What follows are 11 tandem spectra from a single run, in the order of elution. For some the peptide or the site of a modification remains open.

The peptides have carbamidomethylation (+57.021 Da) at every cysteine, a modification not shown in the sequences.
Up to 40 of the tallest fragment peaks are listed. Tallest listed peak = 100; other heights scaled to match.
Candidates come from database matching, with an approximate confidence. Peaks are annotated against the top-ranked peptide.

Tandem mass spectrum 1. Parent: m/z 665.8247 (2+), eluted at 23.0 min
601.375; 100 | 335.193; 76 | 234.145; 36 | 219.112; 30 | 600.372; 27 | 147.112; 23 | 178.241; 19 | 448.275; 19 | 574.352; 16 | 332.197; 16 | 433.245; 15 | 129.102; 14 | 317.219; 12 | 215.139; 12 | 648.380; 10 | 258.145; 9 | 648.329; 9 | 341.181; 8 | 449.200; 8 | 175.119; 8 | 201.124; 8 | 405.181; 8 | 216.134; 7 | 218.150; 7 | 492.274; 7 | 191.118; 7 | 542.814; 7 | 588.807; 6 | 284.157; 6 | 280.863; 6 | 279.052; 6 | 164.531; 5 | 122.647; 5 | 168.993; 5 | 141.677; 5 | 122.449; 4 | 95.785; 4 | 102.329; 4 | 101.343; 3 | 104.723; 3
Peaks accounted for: no ion series assigned
Peptide call: unknown

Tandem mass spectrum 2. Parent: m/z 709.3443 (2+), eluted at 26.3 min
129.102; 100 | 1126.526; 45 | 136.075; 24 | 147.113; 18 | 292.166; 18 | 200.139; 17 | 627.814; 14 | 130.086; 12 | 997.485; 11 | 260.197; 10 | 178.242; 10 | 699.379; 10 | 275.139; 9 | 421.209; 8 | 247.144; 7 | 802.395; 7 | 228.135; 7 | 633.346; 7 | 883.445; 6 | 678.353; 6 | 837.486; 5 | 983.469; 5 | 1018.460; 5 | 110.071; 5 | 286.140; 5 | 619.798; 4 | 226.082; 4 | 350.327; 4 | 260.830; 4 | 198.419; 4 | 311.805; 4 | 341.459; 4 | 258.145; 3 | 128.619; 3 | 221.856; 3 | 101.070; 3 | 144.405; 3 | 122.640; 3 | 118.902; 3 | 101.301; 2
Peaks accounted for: no ion series assigned
Peptide call: no confident match

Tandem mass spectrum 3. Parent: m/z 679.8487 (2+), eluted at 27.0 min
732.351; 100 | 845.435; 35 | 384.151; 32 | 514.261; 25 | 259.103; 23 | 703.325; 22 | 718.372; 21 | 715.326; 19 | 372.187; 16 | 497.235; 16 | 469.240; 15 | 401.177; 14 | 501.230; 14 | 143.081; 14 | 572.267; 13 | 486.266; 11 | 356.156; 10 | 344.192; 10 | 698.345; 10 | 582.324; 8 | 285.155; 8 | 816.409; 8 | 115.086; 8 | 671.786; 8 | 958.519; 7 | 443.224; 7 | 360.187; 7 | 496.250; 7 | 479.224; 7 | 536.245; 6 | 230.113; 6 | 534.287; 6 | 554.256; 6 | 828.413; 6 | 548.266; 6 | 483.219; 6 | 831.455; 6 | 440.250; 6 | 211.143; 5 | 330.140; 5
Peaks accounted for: 845.435 y8 | 958.519 y9 | 401.177 b4 | 514.261 b5 | 443.224 y4-H2O | 572.267 y5-H2O | 828.413 y8-NH3 | 384.151 b4-NH3 | 496.250 b5-H2O | 497.235 b5-NH3 | 486.266 a5
Peptide call: QGTNLVVGEDAQK [45%] or QGTNVLVGEDAQK [5%]

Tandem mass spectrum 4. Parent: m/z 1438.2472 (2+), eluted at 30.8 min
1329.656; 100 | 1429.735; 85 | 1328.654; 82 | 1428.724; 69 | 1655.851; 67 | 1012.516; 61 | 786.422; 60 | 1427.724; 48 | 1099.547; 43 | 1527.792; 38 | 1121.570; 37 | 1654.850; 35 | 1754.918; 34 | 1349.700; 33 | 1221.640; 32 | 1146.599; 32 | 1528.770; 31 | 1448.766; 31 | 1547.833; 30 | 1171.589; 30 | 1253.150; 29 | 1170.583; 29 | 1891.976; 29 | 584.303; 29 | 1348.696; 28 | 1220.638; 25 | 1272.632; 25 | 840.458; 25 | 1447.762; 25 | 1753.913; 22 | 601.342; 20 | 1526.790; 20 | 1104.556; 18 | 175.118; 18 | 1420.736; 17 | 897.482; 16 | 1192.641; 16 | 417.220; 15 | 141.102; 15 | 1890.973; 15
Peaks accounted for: 175.118 y1 | 417.220 y3 | 1329.656 y13 | 1146.599 y23++ | 1253.150 y25++ | 584.303 b6 | 840.458 b9 | 1221.640 b26-NH3++ | 1429.735 p-NH3++
Peptide call: AALDNVKAGSHVQVVGTASPEGGAELNQR [25%]

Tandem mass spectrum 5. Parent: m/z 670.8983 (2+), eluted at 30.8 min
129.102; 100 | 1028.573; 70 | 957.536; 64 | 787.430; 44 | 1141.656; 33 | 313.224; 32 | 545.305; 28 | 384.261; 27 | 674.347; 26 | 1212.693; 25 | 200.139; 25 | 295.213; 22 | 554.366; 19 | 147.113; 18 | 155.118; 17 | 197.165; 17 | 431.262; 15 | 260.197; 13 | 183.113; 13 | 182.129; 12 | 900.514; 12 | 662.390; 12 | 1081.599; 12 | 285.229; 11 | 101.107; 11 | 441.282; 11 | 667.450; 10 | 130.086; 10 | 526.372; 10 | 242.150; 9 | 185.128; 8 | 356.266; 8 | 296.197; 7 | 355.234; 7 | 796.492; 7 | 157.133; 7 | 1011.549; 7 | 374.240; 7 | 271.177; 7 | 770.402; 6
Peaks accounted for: no ion series assigned
Peptide call: unassigned

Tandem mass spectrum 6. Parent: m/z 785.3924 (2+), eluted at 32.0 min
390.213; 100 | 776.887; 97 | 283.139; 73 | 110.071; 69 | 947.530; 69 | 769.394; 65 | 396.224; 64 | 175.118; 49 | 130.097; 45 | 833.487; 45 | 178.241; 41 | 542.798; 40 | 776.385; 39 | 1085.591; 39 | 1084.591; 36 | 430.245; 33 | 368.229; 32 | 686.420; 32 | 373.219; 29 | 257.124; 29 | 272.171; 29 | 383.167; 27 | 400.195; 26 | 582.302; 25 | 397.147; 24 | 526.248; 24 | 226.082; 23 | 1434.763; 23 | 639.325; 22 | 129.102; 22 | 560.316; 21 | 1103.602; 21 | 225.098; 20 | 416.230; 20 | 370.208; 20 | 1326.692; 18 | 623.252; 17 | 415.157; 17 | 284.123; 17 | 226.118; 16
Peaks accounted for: no ion series assigned
Peptide call: unidentified

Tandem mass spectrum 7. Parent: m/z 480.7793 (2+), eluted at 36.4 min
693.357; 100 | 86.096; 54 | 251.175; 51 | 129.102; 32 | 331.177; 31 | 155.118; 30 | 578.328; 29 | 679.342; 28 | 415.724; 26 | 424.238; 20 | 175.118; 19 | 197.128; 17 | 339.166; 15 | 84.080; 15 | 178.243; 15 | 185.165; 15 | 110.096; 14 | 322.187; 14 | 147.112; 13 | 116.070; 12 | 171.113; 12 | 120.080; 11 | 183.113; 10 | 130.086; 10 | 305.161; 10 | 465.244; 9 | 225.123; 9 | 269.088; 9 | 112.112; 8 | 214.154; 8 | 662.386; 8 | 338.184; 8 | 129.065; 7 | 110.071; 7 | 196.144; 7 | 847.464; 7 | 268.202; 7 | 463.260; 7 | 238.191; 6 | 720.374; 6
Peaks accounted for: no ion series assigned
Peptide call: not identified

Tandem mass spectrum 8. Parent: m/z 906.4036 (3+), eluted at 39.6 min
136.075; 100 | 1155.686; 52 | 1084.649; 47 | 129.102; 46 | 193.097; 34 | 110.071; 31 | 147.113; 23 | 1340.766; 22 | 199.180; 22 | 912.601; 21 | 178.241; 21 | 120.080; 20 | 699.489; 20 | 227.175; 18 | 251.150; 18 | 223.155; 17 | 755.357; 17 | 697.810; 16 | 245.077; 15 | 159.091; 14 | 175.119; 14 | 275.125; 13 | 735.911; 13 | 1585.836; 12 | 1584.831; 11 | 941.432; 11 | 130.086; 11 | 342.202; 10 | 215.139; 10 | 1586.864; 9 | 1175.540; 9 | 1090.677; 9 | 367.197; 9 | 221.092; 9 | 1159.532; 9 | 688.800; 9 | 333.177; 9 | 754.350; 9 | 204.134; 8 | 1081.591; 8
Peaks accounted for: 147.113 y1 | 333.177 y3 | 755.357 y7 | 941.432 y8 | 1175.540 y10 | 221.092 b2 | 129.102 y1-H2O | 130.086 y1-NH3 | 193.097 a2 | 110.071 imm H | 120.080 imm F | 136.075 imm Y | 159.091 imm W
Peptide call: GYYSNQNTSHINYSFWGTYTGEK [90%]
Theoretical neutral mass: 2716.1830 Da
Error: +2.2 ppm

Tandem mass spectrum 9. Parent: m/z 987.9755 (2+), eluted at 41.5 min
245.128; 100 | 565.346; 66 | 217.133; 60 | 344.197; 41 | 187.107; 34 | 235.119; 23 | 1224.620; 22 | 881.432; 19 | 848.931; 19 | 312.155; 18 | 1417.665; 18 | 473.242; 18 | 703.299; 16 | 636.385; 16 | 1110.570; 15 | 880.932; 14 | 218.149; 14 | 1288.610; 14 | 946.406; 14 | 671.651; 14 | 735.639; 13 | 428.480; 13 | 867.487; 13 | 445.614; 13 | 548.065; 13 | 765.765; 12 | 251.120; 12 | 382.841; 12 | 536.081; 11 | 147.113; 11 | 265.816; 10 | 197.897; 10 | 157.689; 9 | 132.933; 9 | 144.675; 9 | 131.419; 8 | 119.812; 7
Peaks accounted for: no ion series assigned
Peptide call: no reliable match

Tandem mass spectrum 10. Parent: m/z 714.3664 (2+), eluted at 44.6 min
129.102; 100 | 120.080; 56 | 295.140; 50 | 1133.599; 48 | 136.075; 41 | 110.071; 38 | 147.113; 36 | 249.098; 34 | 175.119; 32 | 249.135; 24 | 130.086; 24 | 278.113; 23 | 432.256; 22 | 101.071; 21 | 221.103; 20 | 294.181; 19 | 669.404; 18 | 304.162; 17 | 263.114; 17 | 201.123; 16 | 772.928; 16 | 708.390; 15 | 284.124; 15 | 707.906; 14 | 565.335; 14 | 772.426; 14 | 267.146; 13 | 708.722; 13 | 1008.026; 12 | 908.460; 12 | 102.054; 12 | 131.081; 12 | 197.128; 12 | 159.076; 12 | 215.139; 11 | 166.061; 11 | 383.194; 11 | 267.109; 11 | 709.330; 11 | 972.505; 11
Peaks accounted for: no ion series assigned
Peptide call: no confident match

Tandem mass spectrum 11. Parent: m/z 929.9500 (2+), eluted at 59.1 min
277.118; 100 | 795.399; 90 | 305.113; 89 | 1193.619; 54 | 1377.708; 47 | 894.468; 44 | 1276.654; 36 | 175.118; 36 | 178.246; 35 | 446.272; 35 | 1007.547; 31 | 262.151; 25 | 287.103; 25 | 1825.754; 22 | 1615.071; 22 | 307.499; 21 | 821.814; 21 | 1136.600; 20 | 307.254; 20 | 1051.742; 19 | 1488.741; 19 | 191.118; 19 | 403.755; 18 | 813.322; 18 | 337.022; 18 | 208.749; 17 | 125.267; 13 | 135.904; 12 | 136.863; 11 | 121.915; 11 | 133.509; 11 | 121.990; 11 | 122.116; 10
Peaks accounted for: no ion series assigned
Peptide call: no confident match

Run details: Sample organism: Prevotella intermedia ATCC 25611 = DSM 20706. Recorded for this sample: strain: ATCC 25611; medium: brain-heart infusion and tryptic soy broth with hemin, vitamin K and cysteine; time: 24 h growth. The peptides come from proteins digested with trypsin. Instrument for these spectra: Orbitrap Fusion Lumos.